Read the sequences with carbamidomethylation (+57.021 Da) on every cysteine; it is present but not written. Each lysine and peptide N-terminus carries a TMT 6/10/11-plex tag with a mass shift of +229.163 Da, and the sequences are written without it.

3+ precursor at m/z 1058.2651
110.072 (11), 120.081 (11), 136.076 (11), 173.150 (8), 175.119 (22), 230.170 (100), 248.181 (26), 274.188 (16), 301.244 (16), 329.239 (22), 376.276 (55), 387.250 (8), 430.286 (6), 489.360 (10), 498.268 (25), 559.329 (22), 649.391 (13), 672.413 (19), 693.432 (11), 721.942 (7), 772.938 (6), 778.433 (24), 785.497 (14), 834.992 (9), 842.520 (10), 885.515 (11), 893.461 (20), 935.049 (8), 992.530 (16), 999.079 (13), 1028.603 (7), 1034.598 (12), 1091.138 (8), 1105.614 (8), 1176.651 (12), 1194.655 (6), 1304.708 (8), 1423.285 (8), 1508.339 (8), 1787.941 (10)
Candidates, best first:
- VTEILGWKGPETVQALVDECIK: near certain, 99%
Modified residues: only the fixed ones
Cleavages seen: 20 of 21
Protein's organism: Synechococcus elongatus
Observed mass: 3171.773 Da
Residues the ladder does not order: P10-E11
Labelled peaks: 230.170 cleaved tag, 301.244 a1, 329.239 b1, 376.276 y1, 430.286 b2, 489.360 y2, 559.329 b3, 649.391 y3, 672.413 b4, 693.432 b8++, 721.942 b9++, 778.433 y4, 785.497 b5, 834.992 b11++, 842.520 b6, 885.515 b12++, 893.461 y5, 935.049 b13++, 992.530 y6, 999.079 b14++, 1028.603 b7, 1034.598 b15++, 1091.138 b16++, 1105.614 y7, 1176.651 y8, 1194.655 y17++, 1304.708 y9, 1787.941 y14

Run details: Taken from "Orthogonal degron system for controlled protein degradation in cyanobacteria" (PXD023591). Source organism: Synechococcus elongatus PCC 7942 = FACHB-805. Conditions of this sample: strain: PCC 7942; method: TMT labelling, nanoLC-MS/MS Q Exactive HF-X, HCD DDA; mixed conditions: uninduced, 2 h induced, 4 h induced degron system (3 replicates each). Protease used: trypsin.